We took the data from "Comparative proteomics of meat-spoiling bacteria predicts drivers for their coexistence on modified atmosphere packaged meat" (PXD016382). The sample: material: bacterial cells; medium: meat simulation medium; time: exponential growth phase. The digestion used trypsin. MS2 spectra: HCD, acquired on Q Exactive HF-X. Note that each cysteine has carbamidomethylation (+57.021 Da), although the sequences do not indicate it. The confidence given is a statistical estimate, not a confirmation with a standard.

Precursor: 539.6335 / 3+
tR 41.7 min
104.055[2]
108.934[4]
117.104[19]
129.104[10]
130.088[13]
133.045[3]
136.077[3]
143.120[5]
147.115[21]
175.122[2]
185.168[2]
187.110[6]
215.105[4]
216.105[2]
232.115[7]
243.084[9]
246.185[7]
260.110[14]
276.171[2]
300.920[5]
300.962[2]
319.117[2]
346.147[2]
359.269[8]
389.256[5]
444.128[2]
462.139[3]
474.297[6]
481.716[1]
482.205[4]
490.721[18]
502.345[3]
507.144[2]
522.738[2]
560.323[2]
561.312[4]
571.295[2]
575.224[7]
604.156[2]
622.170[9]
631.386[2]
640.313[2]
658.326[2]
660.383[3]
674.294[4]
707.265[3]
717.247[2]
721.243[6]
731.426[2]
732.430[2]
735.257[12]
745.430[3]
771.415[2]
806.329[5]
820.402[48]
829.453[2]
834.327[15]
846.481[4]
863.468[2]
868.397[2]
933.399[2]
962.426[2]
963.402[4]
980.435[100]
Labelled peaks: 175.122: y1+; 276.171: y2+; 389.256: y3+; 502.345: y4+; 631.386: y5+; 745.430: y6+; 846.481: y7+; 571.295: b5+; 658.326: b6+; 771.415: b7+; 829.453: y7-NH3+; 640.313: b6-H2O+
Ranked matches:
1. KENQASITNELITR, 0.90
Mods: none; Formula: C67H117N21O25; Mass error: +15.9 ppm; Matched intensity: 7%